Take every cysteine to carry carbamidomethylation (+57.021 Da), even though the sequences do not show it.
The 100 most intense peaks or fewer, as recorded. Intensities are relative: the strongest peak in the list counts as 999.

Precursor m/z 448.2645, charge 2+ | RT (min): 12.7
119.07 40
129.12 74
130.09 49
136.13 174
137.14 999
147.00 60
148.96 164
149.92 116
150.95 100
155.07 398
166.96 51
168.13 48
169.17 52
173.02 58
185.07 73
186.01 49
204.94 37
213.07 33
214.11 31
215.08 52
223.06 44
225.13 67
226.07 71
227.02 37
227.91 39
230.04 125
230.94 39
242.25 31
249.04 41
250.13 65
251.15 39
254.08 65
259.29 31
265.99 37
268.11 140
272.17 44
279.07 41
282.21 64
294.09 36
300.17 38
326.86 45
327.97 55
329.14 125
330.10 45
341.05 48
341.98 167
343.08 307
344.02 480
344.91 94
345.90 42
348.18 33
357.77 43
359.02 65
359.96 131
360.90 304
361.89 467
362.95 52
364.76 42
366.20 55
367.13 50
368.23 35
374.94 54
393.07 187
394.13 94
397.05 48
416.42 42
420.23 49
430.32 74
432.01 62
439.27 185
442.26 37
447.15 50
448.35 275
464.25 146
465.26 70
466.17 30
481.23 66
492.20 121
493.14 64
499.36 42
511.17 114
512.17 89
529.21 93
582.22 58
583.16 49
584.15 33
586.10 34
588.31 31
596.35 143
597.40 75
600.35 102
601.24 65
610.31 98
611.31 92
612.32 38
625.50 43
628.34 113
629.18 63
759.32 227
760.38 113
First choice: K[Label:13C(6)15N(2)]YDNVIK[Label:13C(6)15N(2)] (near certain)
Mods: a heavy SILAC label on K1 and a heavy SILAC label on K7
Formula: C28[13C]12H66N6[15N]4O12
Monoisotopic mass: 894.5146 Da
Error: -0.1 ppm
Bond coverage: 6 of 6
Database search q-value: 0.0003
Ion assignments: 155.07 -> y1, 268.11 -> y2, 481.23 -> y4, 596.35 -> y5, 759.32 -> y6, 300.17 -> b2, 529.21 -> b4, 628.34 -> b5, 137.14 -> y1-H2O, 464.25 -> y4-NH3, 282.21 -> b2-H2O, 397.05 -> b3-H2O, 511.17 -> b4-H2O, 610.31 -> b5-H2O, 272.17 -> a2, 439.27 -> p-H2O 2+, 136.13 -> imm. Y, 760.38 -> y6 isotope

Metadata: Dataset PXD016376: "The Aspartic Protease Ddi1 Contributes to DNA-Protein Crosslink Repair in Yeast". The biological source of the sample is Saccharomyces cerevisiae. The study asks whether the conserved aspartic protease Ddi1 helps repair DNA-protein crosslinks in budding yeast. Chromatin from yeast lacking WSS1 and DDI1, complemented with either wild-type DDI1 or the protease-dead ddi1-D220A and treated with hydroxyurea, was compared by SILAC proteomics. enzyme=trypsin. Data were collected with HCD fragmentation on Orbitrap Fusion. Low-resolution MS/MS; allow 0.5 m/z on fragment masses.